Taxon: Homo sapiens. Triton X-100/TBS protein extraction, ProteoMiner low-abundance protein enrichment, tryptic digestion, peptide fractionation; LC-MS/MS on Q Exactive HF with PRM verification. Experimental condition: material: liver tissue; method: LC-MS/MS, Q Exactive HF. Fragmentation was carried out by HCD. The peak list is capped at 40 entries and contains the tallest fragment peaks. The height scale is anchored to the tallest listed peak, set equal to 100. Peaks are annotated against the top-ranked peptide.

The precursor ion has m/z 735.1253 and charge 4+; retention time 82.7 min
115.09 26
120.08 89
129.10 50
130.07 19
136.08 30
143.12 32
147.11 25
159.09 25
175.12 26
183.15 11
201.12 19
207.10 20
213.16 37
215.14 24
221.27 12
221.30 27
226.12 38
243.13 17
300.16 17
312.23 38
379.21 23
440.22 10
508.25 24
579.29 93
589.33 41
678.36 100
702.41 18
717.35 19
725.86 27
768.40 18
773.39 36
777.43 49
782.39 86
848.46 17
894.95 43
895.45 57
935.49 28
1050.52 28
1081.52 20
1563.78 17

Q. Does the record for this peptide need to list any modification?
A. No modification to report.

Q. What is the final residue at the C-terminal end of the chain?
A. R = arginine.

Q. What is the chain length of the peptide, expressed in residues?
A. Length: 26 residues.

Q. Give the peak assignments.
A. y(1) +R (175.12), y(3) +FG (379.21), y(4) +E (508.25), y(5) +A (579.29), y(6) +V (678.36), y(7) +V (777.43), y(8) +A (848.46), y(9) +S (935.49), y(10) +D (1050.52), b(2) +EL (243.13), b(12)^2+ (725.86), b(13) +L (1563.78), b(13)^2+ (782.39), b(15)^2+ +PQ (894.95), b(13)-18^2+ (773.39), a(2) (215.14), internal LS (201.12), internal PQ (226.12), internal VAE (300.16), internal PQVD (440.22), imm F (120.08), b(15)^2+ iso1 (895.45)

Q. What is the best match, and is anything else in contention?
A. ELSEEHKEHLAFLPQVDSAVVAEFGR (99%)

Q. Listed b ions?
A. b2, b12, b13 and b15.

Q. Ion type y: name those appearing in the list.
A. y1, y3, y4, y5, y6, y7, y8, y9 and y10.